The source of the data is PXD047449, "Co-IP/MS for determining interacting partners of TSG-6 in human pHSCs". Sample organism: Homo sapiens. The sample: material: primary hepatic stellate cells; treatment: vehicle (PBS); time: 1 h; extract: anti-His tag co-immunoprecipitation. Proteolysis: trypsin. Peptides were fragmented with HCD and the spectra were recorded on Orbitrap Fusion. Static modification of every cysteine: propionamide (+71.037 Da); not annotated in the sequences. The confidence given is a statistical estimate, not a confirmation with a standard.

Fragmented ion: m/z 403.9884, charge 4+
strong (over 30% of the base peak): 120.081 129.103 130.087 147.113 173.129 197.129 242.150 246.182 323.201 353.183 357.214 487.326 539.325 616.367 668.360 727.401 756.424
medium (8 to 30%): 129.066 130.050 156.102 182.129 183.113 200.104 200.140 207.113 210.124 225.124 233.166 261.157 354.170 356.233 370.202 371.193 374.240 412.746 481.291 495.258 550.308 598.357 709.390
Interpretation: K[+72.0211]KVEAQLQELQVK (prob. 50%); alternatively KK[+72.0211]VEAQLQELQVK (prob. 20%)
The peaks do not settle the modification site.
Measured neutral mass: 1611.924 Da
Ion assignments for the leading candidate: [(129.103, "y1-H2O"), (147.113, "y1"), (246.182, "y2"), (616.367, "y5"), (130.087, "y1-NH3"), (357.214, "y3-NH3"), (487.326, "y4"), (242.150, "internal QL"), (756.424, "b6"), (353.183, "internal LQE-H2O"), (173.129, "a1"), (539.325, "b4-H2O"), (727.401, "y6-NH3"), (371.193, "internal LQE"), (356.233, "y3-H2O"), (374.240, "y3"), (370.202, "b6-NH3++"), (598.357, "y5-H2O"), (200.104, "internal AQ"), (210.124, "b5+++")]